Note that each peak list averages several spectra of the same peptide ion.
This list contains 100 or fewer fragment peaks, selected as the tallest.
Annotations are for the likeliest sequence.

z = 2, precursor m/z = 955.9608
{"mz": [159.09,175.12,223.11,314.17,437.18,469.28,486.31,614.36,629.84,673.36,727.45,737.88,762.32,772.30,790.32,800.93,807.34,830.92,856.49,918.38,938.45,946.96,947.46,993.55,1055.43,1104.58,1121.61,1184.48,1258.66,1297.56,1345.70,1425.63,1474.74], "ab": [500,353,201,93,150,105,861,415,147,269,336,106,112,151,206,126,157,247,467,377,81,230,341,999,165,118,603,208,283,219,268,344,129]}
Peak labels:
993.55,y8
486.31,y4
1121.61,y9
159.09,imm(W)
856.49,y7
614.36,y5
918.38,b7
175.12,y1
1425.63,b11
947.46,precursor-NH3(2+)
727.45,y6
1258.66,y10
673.36,y11(2+)
1345.70,y11
830.92,y13(2+)
946.96,precursor-H2O(2+)
1297.56,b10
1184.48,b9
790.32,b6
223.11,a2
1055.43,b8
772.30,b6-H2O
437.18,b3
629.84,y10(2+)
1474.74,y12
1104.58,y9-NH3
762.32,a6
737.88,y12(2+)
469.28,y4-NH3
Potential peptides:
1. SYWESHQHEIQPLTR (near certain)
Modified residues: none
Calculated monoisotopic mass: 1909.9071 Da
Bonds covered: 11 of 14
Species: Escherichia coli

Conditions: Organism: Escherichia coli. Ion dissociation was performed by HCD.